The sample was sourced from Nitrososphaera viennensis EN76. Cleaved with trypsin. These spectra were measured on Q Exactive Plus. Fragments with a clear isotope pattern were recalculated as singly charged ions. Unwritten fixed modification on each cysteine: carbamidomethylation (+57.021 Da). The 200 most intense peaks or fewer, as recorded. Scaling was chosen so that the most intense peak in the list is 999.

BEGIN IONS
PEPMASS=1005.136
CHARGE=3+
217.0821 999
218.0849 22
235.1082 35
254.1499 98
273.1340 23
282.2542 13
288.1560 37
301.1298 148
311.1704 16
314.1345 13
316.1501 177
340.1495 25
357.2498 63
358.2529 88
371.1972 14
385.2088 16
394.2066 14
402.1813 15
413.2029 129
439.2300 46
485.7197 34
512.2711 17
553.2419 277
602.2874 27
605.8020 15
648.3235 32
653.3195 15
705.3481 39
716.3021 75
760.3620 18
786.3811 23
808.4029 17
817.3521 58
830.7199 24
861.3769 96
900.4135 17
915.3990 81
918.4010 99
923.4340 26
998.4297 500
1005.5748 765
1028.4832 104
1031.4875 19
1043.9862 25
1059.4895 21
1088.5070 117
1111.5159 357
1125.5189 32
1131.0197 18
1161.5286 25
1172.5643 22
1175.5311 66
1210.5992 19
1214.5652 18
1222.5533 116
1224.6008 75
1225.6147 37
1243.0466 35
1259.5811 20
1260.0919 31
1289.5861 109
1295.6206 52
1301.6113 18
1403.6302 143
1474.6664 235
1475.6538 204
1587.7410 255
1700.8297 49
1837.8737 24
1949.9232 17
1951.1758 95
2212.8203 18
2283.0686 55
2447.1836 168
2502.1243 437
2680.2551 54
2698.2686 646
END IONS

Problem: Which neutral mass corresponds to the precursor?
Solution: A neutral mass of 3012.386 Da follows from (m/z − 1.00728) × 3.

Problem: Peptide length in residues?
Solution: Residues: 28.

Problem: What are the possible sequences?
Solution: TDVPVGGQYSGDHIIANNSGLTTYHYAY
Match confidence: 99%
Other contenders: n/a

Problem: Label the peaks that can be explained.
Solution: 553.2419 = y4, 716.3021 = y5, 817.3521 = y6, 918.4010 = y7, 1031.4875 = y8, 1088.5070 = y9, 1175.5311 = y10, 1289.5861 = y11, 1403.6302 = y12, 1474.6664 = y13, 1587.7410 = y14, 1700.8297 = y15, 1837.8737 = y16, 2502.1243 = y23, 2698.2686 = y25, 217.0821 = b2, 316.1501 = b3, 413.2029 = b4, 512.2711 = b5, 235.1082 = y2-18, 1214.5652 = y22-17^2, 1243.0466 = y23-17^2, 2680.2551 = y25-18, 900.4135 = b9-17, 1222.5533 = b24-17^2, 288.1560 = a3, 385.2088 = a4, 254.1499 = internal-PVG, 273.1340 = internal-YH-28, 301.1298 = internal-YH, 311.1704 = internal-PVGG, 439.2300 = internal-PVGGQ, 218.0849 = b2 isotope

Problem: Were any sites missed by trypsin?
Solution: Missed sites: 0.

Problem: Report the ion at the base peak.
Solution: m/z 217.0821 is due to b2, that is, the first 2 residues (TD), charge 1+.